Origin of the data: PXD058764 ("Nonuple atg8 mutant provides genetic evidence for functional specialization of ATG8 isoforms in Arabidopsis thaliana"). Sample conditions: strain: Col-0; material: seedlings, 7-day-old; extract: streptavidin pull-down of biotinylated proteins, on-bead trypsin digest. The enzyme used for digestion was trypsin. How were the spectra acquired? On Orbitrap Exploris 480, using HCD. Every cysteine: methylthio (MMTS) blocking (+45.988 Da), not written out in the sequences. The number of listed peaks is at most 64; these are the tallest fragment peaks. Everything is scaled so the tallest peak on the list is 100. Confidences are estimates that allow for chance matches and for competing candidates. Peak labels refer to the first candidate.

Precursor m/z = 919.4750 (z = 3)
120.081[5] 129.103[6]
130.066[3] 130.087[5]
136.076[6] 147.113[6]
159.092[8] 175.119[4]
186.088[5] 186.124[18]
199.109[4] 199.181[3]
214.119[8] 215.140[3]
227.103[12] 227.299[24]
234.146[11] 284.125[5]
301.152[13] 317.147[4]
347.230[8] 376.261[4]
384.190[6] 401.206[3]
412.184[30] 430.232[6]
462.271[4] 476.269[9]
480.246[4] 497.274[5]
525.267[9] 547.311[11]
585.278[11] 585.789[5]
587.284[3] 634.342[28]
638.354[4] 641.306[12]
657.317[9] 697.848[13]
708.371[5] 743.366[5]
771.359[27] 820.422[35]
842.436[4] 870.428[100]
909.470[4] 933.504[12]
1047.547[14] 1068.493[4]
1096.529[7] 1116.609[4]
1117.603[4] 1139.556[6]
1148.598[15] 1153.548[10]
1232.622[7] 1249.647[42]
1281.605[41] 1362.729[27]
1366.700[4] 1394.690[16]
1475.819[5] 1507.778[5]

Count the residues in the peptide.
A total of 24 residues.

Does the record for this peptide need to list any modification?
No, none to report.

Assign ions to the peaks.
870.428 b7; 1249.647 y11; 1281.605 b11; 820.422 y7; 412.184 internal PEGQ; 634.342 y6; 1362.729 y12; 771.359 b6; 186.124 a2; 1394.690 b12; 1148.598 y10; 1047.547 y9; 697.848 b12^2; 641.306 b11^2; 227.103 internal PE; 933.504 y8; 547.311 y5; 234.146 y2; 585.278 b5; 1153.548 b10; 525.267 internal PEGQI; 476.269 y4; 347.230 y3; 159.092 imm. W; 214.119 b2; 1096.529 b9; 1232.622 y11-NH3; 430.232 internal ITTN; 136.076 imm. Y; 147.113 y1; 129.103 y1-H2O; 1475.819 y13; 186.088 internal GQ; 743.366 a6; 1507.778 b13; 284.125 internal PEG; 130.087 y1-NH3; 638.354 internal PEGQII; 842.436 a7; 317.147 internal TTN; 1366.700 a12; 199.109 internal PE-CO; 401.206 internal SAEL; 215.140 internal IT

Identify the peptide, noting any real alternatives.
NVYAHWVPEGQIITTNLWSAELSK
Chance of being right: 99%

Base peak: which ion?
m/z 870.428 is identified as b7, representing the first 7 residues (NVYAHWV), charge 1+.

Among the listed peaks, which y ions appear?
y1, y2, y3, y4, y5, y6, y7, y8, y9, y10, y11, y12 and y13.

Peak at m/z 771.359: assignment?
For m/z 771.359, the assignment is b6: the first 6 residues (NVYAHW), charge 1+.